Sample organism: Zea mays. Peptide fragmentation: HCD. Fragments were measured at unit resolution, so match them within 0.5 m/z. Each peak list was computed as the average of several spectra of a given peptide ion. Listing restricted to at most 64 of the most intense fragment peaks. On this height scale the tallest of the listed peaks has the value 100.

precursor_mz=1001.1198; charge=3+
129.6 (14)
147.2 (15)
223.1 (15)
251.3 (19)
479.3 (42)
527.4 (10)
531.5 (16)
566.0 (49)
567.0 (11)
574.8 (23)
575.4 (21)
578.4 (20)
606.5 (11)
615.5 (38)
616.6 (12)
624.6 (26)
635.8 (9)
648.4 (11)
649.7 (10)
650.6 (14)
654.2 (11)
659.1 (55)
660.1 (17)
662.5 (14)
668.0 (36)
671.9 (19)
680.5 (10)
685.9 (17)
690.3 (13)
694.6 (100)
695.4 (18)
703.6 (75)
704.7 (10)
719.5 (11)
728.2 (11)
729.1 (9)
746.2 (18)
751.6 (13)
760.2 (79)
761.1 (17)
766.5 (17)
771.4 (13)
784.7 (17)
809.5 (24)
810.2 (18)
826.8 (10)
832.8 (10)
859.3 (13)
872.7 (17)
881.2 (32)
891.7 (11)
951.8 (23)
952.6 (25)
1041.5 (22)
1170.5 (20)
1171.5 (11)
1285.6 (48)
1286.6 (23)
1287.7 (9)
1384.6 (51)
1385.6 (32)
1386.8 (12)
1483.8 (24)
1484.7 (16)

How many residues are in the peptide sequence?
Residues: 28.

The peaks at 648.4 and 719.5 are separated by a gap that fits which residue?
It works out to 71.1, which fits alanine (A) (residue mass 71.0).

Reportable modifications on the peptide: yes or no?
Yes, specifically oxidation on M3, carbamidomethylation on C20 and carbamidomethylation on C26.

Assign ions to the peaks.
y1 +K: 147.2
y4 +GC[+57.0215]D: 479.3
y5 +V: 578.4
y7 +ST: 766.5
y9 +C[+57.0215]D: 1041.5
y10 +E: 1170.5
y11 +D: 1285.6
y12 +V: 1384.6
y13 +V: 1483.8
b2 +HI: 251.3
b5 +M[+15.9949]IH: 648.4
b6 +A: 719.5
b10^2: 531.5
b12^2 +SV: 624.6
b13^2 +S: 668.0
b14^2 +A: 703.6
b15^2 +L: 760.2
b16^2 +V: 809.5
b17^2 +V: 859.3
b21^3: 746.2
b27^3: 952.6
b14-H2O^2: 694.6
y10 13C: 1171.5
y11 13C: 1286.6
y12 13C: 1385.6
y13 13C: 1484.7

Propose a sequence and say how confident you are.
- HIM[+15.9949]IHAGNGNSVSALVVDEC[+57.0215]DSTVGC[+57.0215]DK: high, 99%

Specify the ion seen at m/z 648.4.
For m/z 648.4, the assignment is b5: the first 5 residues (HIMIH), charge 1+.

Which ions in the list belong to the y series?
y1, y4, y5, y7, y9, y10, y11, y12 and y13.